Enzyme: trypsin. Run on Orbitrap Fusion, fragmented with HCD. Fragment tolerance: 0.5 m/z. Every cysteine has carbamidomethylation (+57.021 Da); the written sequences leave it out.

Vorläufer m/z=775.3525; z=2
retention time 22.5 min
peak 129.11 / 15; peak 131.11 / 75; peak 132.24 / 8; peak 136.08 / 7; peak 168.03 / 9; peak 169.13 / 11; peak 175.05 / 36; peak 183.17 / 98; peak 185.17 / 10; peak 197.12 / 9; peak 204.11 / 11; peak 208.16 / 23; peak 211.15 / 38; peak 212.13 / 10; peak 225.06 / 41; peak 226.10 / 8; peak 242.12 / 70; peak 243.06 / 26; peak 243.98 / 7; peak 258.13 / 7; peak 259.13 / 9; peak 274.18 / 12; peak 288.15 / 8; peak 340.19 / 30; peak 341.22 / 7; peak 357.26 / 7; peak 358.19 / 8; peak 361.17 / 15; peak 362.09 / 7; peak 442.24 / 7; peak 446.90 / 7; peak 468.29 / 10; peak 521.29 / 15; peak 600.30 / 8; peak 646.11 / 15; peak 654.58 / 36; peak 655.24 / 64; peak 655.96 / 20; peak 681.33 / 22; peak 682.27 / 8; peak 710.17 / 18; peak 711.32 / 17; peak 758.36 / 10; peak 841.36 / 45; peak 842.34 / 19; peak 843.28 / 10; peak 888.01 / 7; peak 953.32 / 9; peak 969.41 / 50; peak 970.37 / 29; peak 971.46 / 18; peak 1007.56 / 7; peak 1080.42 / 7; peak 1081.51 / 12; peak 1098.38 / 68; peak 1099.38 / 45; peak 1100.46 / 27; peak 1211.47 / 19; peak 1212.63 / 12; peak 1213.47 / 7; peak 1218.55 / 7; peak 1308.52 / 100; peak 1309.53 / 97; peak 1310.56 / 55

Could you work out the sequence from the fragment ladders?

From precursor m/z 775.3525 and charge 2+, the neutral mass comes to 1548.690 Da.

y-ion series, C-terminus onward, starting at 19.018 (water plus a proton):
y1 175.05: +156.03 = R
y2 274.18: +99.13 = V
y3 361.17: +86.99 = S
y4 521.29: +160.12 = C(+57.02)
y5 681.33: +160.04 = C(+57.02)
y6 841.36: +160.03 = C(+57.02)
y7 969.41: +128.05 = K/Q
y8 1098.38: +128.97 = E
y9 1211.47: +113.09 = L/I
y10 1308.52: +97.05 = P
Step from the final y ion to the whole peptide (MH+): 241.18 = possibly K/Q + L/I (order not shown)

What the steps support is <gap 241.18>PLE(K/Q)CCCSVR; they leave the rest open. Leu and Ile weigh the same, so both are written L.

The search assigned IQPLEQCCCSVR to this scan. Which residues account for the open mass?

The gap of 241.18 is IQ, calculated 241.143.
Peptide mass: 1548.685 Da (calculated).

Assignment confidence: 99%
Labelled peaks: 175.05 = y1, 225.06 = b2-NH3, 242.12 = b2, 274.18 = y2, 361.17 = y3, 521.29 = y4, 655.24 = y10 2+, 681.33 = y5, 682.27 = y5 M+1, 841.36 = y6, 842.34 = y6 M+1, 969.41 = y7, 970.37 = y7 M+1, 1080.42 = y8-H2O, 1098.38 = y8, 1099.38 = y8 M+1, 1211.47 = y9, 1212.63 = y9 M+1, 1308.52 = y10, 1309.53 = y10 M+1